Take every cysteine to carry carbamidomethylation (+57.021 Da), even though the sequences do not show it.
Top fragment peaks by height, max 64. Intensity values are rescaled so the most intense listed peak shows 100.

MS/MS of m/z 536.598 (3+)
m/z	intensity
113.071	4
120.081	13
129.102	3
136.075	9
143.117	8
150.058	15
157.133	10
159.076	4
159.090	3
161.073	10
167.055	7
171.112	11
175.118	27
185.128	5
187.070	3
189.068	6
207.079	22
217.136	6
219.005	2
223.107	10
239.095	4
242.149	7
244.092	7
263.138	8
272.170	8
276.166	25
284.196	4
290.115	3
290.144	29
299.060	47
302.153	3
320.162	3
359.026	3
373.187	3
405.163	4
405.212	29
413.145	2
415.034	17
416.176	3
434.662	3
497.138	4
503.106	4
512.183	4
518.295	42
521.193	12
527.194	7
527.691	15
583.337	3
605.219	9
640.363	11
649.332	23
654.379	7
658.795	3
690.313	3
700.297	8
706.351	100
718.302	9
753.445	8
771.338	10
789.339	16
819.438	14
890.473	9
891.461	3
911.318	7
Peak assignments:
mz,ion
143.117,internal GI-28
157.133,internal IA-28
159.076,a2
161.073,internal MG-28
171.112,internal GI
175.118,y1
185.128,internal IA
187.070,b2
189.068,internal MG
242.149,internal GIA
276.166,y2
290.115,internal TMG
302.153,internal MGI
373.187,internal MGIA
405.212,y3
518.295,y4
605.219,b6
649.332,y5
690.313,a7
700.297,b7-18
706.351,y6
718.302,b7
771.338,b8-18
789.339,b8
819.438,y7
890.473,y8
Best hit: AN[Deamidated]ETMGIALGMIETR - probable
Molecular formula: C66H114N18O24S2
Theoretical neutral mass: 1606.7695 Da
Measured neutral mass: 1606.772 Da
Residues the ladder does not order: A1-N2, E3-G6

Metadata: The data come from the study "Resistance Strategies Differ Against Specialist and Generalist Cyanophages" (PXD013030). Recorded for this sample: organism: Synechococcus; treatment: cyanophage infection. Cleavage enzyme: trypsin. Instrument = Q Exactive; fragmentation = HCD.